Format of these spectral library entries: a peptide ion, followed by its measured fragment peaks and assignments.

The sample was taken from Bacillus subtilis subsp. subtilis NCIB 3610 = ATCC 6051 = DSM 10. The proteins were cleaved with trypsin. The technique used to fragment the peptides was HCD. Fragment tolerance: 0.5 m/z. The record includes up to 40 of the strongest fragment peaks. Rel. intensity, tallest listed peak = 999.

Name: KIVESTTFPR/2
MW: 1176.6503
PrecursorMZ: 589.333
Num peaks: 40
201.1 32
213.1 56
214.2 78 a2
224.3 84 b2-H2O
225.2 75
229.1 29
242.2 104 b2
243.1 22
255.1 110 y2-NH3
272.1 91 y2
313.2 55 a3
323.2 49 b3-H2O
324.1 33
325.1 21
341.2 64 b3
377.2 22
384.7 25
401.2 20 y3-H2O
402.2 35 y3-NH3
419.1 71
442.2 29 a4
470.2 23 b4
520.2 56 y4
571.2 49
572.1 37
580.6 122
621.2 80 y5
708.3 337 y6
709.3 80 y6 M+1
768.3 60
819.3 51 y7-H2O
837.3 406 y7
838.3 125 y7 M+1
849.3 31
918.4 31 y8-H2O
936.4 999 y8
937.5 313 y8 M+1
1049.6 333 y9
1050.6 109 y9 M+1
1059.4 28
Conf.: 99%

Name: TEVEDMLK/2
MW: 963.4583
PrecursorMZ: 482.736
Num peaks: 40
201.2 123
203.2 811 a2
215.1 145
229.1 101
231.0 750 b2
244.0 91
245.0 135
246.1 101
247.2 112
260.1 213 y2
272.0 113
312.2 95
344.1 276
345.0 103
354.3 119
371.2 139
376.1 104
391.2 384 y3
392.1 85 y3 M+1
399.3 92
412.1 115
447.0 105
455.2 107
460.1 107
464.1 88
465.1 108
466.1 115
474.0 128
475.2 143
506.2 232 y4
508.4 111
617.2 105 y5-H2O
635.4 523 y5
685.2 93
686.3 92
734.2 999 y6
735.3 232 y6 M+1
751.3 253
863.3 172 y7
879.5 114
Conf.: 99%

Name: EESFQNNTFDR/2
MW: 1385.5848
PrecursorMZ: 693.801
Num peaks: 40
207.1 307
212.1 723
231.1 311 a2
235.2 168
241.1 211 b2-H2O
244.2 648
245.1 201
258.1 215
259.1 256 b2
328.1 244 b3-H2O
366.1 522
367.1 239
375.2 701
394.1 774
395.1 300
430.5 169
437.1 225 y3
441.1 186
448.1 178
457.1 170
458.1 669
476.2 667
479.2 339
507.3 678
508.3 282
537.1 261
538.2 397 y4
571.2 479
589.2 201
608.2 241
636.2 469
637.1 297
652.2 241 y5
766.3 585 y6
831.0 185
877.3 269 y7-NH3
879.4 652
880.5 999
894.4 411 y7
1128.5 291 y9
Conf.: 99%